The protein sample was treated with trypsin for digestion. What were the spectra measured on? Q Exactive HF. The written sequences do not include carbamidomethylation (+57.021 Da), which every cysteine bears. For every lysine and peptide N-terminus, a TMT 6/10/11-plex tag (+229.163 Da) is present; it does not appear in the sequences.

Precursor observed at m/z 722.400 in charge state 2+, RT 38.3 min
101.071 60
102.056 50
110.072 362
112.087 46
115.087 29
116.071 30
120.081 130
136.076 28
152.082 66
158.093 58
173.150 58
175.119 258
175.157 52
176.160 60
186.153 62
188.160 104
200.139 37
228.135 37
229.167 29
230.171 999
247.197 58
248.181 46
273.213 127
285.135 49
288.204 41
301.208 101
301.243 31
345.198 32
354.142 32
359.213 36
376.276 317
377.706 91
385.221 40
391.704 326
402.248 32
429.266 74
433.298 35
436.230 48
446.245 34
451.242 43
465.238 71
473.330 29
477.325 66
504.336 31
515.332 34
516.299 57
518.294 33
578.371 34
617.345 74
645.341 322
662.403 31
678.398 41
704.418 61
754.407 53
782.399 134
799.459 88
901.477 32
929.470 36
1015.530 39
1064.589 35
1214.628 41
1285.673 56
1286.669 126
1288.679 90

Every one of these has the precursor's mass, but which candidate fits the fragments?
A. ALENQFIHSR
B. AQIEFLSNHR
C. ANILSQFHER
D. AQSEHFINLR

Option D.

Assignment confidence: 0.99
Matched peaks:
230.17,cleaved tag
110.07,imm(H)
391.70,b5++
645.34,b4
175.12,y1
782.40,b5
120.08,imm(F)
273.21,a1
301.21,b1
799.46,y6
429.27,b2
617.35,a4
465.24,b6++
101.07,imm(Q)
158.09,y1-NH3
516.30,b3
754.41,a5
102.06,imm(E)
285.14,internal HF
112.09,imm(R-NH3)
288.20,y2
385.22,y3-NH3
1015.53,y8
200.14,internal IN-CO
228.14,internal IN
929.47,b6
515.33,y4
901.48,a6
354.14,internal SEH
402.25,y3
662.40,y5